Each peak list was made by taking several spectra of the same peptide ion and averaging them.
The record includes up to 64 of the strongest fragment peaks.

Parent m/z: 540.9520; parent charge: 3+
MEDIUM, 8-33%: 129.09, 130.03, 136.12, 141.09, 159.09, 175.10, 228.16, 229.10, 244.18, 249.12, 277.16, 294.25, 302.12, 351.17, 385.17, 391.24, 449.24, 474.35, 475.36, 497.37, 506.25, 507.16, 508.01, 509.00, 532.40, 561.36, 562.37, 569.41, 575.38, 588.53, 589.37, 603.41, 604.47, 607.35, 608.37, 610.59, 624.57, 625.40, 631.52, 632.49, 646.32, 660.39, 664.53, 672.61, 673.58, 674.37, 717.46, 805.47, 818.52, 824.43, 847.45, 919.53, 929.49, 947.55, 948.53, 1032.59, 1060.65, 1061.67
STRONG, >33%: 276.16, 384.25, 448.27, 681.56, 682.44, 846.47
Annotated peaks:
mz,ion
294.25,y2 +M[Oxidation]K
351.17,y3 +G
448.27,y4 +P
561.36,y5 +I
474.35,b4
603.41,b5 +E
660.39,b6 +G
717.46,b7 +G
846.47,b8 +E
947.55,b9 +T
1060.65,b10 +L
664.53,b13++ +IPG
929.49,b9-H2O
575.38,a5
129.09,a1 or y1-H2O
276.16,y2-H2O or a2
449.24,y4 iso1
562.37,y5 iso1
604.47,b5 iso1
847.45,b8 iso1
948.53,b9 iso1
1061.67,b10 iso1
Putative peptide: RFGLEGGETLIPGM[Oxidation]K
Match probability: 99%
Formula: C71H117N19O22S
Calculated monoisotopic mass: 1619.8341 Da
Intensity explained: 42%

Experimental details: Species: Zea mays. These are HCD spectra. Fragment m/z values are accurate only to about 0.5.